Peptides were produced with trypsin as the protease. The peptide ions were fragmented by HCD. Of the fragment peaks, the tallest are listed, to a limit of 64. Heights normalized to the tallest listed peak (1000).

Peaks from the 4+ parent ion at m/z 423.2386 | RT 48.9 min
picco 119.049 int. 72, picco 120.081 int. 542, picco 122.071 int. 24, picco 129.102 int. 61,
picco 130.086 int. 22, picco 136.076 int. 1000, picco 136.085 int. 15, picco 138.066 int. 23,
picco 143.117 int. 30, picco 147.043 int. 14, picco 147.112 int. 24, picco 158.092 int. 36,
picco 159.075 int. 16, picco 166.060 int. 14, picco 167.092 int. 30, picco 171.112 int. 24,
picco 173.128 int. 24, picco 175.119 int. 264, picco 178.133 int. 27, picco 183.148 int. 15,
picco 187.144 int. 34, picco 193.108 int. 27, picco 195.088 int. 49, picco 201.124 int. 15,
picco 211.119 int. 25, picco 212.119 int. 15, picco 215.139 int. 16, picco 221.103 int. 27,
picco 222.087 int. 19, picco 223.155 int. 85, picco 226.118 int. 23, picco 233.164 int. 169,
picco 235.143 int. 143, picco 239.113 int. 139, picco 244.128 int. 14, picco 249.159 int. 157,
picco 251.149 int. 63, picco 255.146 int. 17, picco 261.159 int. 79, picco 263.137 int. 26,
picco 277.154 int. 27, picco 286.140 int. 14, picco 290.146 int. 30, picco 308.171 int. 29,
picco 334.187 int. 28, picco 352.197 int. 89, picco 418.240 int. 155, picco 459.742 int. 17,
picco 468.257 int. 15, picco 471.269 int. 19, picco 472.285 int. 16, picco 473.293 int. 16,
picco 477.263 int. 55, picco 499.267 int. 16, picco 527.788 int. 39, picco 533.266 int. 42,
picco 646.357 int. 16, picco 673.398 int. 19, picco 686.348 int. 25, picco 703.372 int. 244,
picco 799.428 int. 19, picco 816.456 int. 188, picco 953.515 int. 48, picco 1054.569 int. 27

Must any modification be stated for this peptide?
No, nothing to report.

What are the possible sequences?
  VYLFLTHLGIDKDR, probability 0.99

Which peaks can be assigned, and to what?
175.119,y1
290.146,y2
418.240,y3
533.266,y4
646.357,y5
703.372,y6
816.456,y7
953.515,y8
477.263,y8^2+
1054.569,y9
527.788,y9^2+
263.137,b2
158.092,y1-NH3
686.348,y6-NH3
799.428,y7-NH3
468.257,y8-H2O^2+
235.143,a2
143.117,int(LG-CO)
171.112,int(LG)
187.144,int(LT-CO)
211.119,int(TH-CO)
215.139,int(LT)
221.103,int(TH-H2O)
223.155,int(HL-CO)
233.164,int(LF-CO)
239.113,int(TH)
244.128,int(DK)
249.159,int(YL-CO)
251.149,int(HL)
261.159,int(LF)
277.154,int(YL)
286.140,int(GID)
308.171,int(HLG)
334.187,int(LTH-H2O)
352.197,int(LTH)
499.267,int(FLTH)
120.081,immonium F
136.076,immonium Y

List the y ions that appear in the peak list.
y1, y2, y3, y4, y5, y6, y7, y8 and y9.

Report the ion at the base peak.
m/z 136.076 = immonium Y; the immonium ion of tyrosine.

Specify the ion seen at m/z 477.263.
The peak at m/z 477.263 is the ion y8^2+, which here means the last 8 residues (HLGIDKDR), charge 2+.